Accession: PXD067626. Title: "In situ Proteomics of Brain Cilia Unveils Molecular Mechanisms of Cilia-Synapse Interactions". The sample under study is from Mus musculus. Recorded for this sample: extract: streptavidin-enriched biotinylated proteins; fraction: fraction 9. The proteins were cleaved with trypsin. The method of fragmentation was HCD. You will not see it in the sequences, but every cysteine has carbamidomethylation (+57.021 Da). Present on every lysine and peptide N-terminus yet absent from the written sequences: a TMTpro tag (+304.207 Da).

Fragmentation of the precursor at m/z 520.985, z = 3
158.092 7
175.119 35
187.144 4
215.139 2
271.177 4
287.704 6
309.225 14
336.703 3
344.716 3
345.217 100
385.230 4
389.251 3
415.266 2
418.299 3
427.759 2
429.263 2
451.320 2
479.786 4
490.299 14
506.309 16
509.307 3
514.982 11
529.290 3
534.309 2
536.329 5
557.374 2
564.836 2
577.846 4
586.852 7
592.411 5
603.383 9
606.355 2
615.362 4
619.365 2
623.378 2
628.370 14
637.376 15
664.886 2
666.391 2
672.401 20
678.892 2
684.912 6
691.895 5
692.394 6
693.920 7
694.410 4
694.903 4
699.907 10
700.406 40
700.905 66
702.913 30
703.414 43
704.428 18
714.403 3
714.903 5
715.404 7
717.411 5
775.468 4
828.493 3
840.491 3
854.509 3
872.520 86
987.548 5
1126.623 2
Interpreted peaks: 158.092 -> y(1)-NH3, 175.119 -> y(1), 187.144 -> int. TI-CO, 215.139 -> int. TI, 271.177 -> y(2)-NH3, 287.704 -> b(2) 2+, 336.703 -> b(3)-NH3 2+, 345.217 -> b(3) 2+, 385.230 -> b(4)-NH3 2+, 389.251 -> y(3), 418.299 -> b(1), 427.759 -> y(8)-H2O 2+, 429.263 -> b(5) 2+, 479.786 -> b(6) 2+, 490.299 -> y(4), 514.982 -> precursor-H2O 3+, 536.329 -> b(7) 2+, 557.374 -> b(2)-NH3, 577.846 -> b(8)-H2O 2+, 586.852 -> b(8) 2+, 603.383 -> y(5), 628.370 -> b(9)-H2O 2+, 637.376 -> b(9) 2+, 672.401 -> b(3)-NH3, 684.912 -> b(10)-H2O 2+, 693.920 -> b(10) 2+, 704.428 -> y(6), 775.468 -> y(7), 840.491 -> b(5)-NH3, 854.509 -> y(8)-H2O, 872.520 -> y(8), 987.548 -> y(9), 1126.623 -> y(10)-NH3
Candidate: LRDPATITTLR, probability 0.99
Mods: only the fixed ones
Intensity explained: 58%
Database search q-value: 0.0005
Protein's organism: Mus musculus
Neutral mass: 1559.933 Da